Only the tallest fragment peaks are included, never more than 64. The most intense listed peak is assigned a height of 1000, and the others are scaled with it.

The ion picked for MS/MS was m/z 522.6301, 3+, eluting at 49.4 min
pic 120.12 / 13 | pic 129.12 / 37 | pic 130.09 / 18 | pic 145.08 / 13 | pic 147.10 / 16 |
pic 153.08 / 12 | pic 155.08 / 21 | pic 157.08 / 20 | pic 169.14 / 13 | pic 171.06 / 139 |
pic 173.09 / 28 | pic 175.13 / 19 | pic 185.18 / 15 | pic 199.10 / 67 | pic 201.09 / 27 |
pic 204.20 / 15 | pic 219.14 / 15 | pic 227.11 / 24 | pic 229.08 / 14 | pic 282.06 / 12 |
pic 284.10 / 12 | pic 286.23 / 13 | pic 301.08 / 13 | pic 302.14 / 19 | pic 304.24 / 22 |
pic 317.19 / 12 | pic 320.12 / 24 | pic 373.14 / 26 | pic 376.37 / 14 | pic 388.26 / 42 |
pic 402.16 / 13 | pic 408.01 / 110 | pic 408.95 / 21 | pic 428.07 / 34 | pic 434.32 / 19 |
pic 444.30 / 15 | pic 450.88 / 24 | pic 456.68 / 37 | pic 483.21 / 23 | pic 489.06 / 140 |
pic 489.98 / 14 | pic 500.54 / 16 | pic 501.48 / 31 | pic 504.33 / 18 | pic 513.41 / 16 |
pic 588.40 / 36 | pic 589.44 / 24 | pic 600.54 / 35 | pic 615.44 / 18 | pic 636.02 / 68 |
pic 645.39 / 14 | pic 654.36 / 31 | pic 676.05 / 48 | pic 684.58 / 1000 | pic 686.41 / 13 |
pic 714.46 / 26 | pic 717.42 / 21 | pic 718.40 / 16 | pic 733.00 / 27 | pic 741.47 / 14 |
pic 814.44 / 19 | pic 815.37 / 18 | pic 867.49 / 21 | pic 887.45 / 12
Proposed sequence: TPPATRIDVNIAAAR (0.99)
Molecular formula: C67H116N22O21
Theoretical neutral mass: 1564.8685 Da
Bond coverage: 7 of 14
From protein: L,D-transpeptidase family protein (N4G62_00290, A0ABU5LKL5)
Protein positions: 250-264
Observed mass: 1564.868 Da
Order not fixed by the main ion series: T5-D8, V9-N10, A12-R15
Assignments: a2 171.06; b2 199.10; y4 388.26; y14+++ 489.06; y5 501.48; y11++ 600.54; y12++ 636.02; y13++ 684.58; y7 714.46; y14++ 733.00

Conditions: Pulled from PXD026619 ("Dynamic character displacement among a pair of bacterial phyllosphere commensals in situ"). Species listed for the study: Rhizobium sp. Leaf68 and Sphingomonas sp. Leaf257. Enzymatic digestion was performed using trypsin. Acquired on Orbitrap Fusion with HCD. MS2 resolution: low (0.5 m/z tolerance).